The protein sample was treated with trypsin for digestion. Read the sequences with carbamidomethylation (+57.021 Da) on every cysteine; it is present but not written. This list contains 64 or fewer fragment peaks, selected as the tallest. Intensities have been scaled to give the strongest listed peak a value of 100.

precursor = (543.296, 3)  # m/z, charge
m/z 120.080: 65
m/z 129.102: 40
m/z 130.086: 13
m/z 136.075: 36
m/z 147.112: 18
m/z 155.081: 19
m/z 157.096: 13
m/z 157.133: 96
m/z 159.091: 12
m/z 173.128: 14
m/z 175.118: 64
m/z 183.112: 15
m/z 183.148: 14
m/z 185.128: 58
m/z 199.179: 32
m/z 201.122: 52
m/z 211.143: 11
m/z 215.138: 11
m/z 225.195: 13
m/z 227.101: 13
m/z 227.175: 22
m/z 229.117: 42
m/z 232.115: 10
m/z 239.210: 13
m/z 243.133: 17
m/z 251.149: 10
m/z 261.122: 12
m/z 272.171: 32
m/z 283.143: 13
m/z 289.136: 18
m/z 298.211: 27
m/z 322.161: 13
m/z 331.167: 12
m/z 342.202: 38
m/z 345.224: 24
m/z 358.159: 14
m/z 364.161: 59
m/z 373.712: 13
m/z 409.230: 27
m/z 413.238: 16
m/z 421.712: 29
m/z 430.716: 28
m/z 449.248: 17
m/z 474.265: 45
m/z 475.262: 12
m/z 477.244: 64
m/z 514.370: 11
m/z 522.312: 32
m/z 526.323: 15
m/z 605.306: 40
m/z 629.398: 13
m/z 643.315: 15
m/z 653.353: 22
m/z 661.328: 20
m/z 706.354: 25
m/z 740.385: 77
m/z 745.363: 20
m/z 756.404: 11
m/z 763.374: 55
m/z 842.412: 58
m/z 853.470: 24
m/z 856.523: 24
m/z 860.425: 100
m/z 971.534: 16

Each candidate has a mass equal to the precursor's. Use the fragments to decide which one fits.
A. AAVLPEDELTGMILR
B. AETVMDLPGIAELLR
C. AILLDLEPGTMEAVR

(C)

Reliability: 0.99
Peak annotations: y8 at 860.43, a2 at 157.13, y1 at 175.12, y8-18 at 842.41, b2 at 185.13, y7 at 763.37, y4 at 474.27, y5 at 605.31, internal LLD at 342.20, y8-18^2+ at 421.71, y8^2+ at 430.72, b3 at 298.21, y6 at 706.35, y3 at 345.22, y7-18 at 745.36, b5 at 526.32, internal DLE at 358.16